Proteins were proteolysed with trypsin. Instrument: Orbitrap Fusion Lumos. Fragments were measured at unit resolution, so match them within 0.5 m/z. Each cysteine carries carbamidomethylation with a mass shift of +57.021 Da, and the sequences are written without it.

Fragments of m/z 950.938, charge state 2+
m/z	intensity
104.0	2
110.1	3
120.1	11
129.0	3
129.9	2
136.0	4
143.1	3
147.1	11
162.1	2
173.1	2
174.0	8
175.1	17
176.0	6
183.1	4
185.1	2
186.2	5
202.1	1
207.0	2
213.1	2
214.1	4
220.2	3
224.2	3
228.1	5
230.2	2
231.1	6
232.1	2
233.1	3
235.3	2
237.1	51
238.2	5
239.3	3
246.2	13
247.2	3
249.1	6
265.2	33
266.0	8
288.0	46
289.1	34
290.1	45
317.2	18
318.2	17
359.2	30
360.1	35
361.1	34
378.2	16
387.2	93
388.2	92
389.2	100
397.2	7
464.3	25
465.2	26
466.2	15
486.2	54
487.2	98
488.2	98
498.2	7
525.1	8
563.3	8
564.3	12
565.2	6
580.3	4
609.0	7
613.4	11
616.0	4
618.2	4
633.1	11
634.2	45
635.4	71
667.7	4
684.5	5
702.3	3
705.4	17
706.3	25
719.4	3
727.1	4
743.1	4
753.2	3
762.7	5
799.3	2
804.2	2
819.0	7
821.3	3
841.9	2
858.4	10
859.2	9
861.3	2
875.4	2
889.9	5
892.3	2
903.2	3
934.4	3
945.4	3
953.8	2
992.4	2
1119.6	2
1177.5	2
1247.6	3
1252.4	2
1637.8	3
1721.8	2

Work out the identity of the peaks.
| m/z | ion |
|---|---|
| 175.1 | y1 |
| 290.1 | y2 |
| 613.4 | y4 |
| 727.1 | y5 |
| 858.4 | y6 |
| 486.2 | y7^2+ |
| 1247.6 | y9 |
| 819.0 | y12^2+ |
| 265.2 | b2 |
| 378.2 | b3 |
| 525.1 | b4 |
| 360.1 | b3-18 |
| 237.1 | a2 |
| 104.0 | imm. M |
| 110.1 | imm. H |
| 120.1 | imm. F |
| 136.0 | imm. Y |

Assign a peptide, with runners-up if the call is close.
TYLFEEFLMNWHDR
Reliability: 0.98

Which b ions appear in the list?
b2, b3 and b4.

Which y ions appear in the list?
y1, y2, y4, y5, y6, y7, y9 and y12.

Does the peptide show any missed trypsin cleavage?
There are none.

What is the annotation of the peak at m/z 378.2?
The signal at m/z 378.2 is annotated b3: the first 3 residues (TYL), charge 1+.